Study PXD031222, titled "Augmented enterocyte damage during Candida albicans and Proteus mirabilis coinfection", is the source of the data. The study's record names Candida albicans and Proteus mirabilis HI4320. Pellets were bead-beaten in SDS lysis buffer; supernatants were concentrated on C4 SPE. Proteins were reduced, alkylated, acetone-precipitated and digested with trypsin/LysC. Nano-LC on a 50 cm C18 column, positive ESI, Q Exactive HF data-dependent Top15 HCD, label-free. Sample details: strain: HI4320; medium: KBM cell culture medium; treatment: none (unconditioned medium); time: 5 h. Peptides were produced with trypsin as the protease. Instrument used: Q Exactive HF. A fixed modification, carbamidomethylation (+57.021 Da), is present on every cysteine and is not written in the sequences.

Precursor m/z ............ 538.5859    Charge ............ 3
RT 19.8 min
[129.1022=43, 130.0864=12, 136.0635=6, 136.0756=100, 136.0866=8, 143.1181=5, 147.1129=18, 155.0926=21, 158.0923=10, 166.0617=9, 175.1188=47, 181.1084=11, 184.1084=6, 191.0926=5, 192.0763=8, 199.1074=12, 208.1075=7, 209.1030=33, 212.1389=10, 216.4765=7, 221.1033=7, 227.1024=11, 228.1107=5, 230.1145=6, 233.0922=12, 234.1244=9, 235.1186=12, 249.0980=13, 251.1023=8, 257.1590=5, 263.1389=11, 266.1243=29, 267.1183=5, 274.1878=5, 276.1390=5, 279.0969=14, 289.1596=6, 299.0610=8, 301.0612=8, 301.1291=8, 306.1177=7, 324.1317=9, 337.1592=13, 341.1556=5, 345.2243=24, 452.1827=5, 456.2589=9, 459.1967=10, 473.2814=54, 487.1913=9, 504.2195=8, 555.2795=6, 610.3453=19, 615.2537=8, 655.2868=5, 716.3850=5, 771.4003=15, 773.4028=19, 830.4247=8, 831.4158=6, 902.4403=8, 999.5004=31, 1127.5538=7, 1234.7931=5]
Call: YN(+0.98)AHQPEYHQAVR, probability 98%
Modified residues: deamidation on N2 | Formula: C71H100N22O22 | Calculated mass: 1612.7383 Da | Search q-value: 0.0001 | Source protein: Glutamate dehydrogenase (gdhA, B4F018) | Location: 17-29 | Residues whose order the peaks leave open: Y1-N2, A3-H4
Assignments: 136.08 = imm. Y, 473.28 = y4, 175.12 = y1, 209.10 = int. AH, 999.50 = y8, 266.12 = int. HQ, 345.22 = y3, 610.35 = y5, 773.40 = y6, 279.10 = b2, 337.16 = int. AHQ, 199.11 = int. PE-CO, 181.11 = int. AH-CO, 227.10 = int. PE, 459.20 = a4, 158.09 = y1-NH3, 456.26 = y4-NH3, 487.19 = b4, 324.13 = int. N(+0.98)AH, 615.25 = b5, 902.44 = y7, 251.10 = a2, 301.13 = int. YH, 1127.55 = y9, 555.28 = y9-H2O²⁺, 655.29 = int. PEYHQ, 257.16 = y2-NH3, 274.19 = y2